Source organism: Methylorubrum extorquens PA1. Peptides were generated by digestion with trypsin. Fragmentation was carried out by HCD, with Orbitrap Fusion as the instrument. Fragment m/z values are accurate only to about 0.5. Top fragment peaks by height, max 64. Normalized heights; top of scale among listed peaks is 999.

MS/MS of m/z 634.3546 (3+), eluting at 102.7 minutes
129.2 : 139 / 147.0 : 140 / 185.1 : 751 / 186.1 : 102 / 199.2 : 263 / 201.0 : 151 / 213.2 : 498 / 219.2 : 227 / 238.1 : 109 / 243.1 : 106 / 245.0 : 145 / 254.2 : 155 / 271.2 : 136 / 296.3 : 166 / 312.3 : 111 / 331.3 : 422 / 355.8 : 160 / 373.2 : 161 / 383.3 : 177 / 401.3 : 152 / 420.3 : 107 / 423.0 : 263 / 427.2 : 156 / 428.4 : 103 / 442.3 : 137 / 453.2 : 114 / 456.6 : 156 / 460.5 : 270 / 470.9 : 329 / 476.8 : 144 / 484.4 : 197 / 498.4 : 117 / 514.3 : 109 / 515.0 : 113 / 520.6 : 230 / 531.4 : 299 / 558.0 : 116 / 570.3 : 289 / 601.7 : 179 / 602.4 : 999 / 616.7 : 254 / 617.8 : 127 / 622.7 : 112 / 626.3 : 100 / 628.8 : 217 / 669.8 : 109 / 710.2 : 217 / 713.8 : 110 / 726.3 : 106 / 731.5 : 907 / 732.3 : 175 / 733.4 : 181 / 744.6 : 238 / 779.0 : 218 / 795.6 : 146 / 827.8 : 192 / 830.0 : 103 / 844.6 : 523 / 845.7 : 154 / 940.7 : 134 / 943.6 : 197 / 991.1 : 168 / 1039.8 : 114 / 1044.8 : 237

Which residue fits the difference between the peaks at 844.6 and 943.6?
The two peaks differ by 99.0; this matches valine (V), residue mass 99.1.

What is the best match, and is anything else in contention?
IVEDLSSLTVLEAAELAK, probability 0.99

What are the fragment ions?
- y6, 602.4
- y7, 731.5
- a2, 185.1
- y8, 844.6
- b2, 213.2
- y3, 331.3
- b9-H2O^2, 470.9
- y5, 531.4
- y4, 460.5
- y8^2, 423.0
- b7, 744.6
- y10, 1044.8
- y9, 943.6
- y8 iso1, 845.7
- y1-H2O, 129.2

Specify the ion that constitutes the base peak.
m/z 602.4, ion y6, the last 6 residues (AAELAK), charge 1+.

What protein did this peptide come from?
Large ribosomal subunit protein bL12 (rplL, A9W8N7), residues 7 to 24.

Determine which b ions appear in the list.
b2 and b7.

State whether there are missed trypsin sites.
The peptide contains none.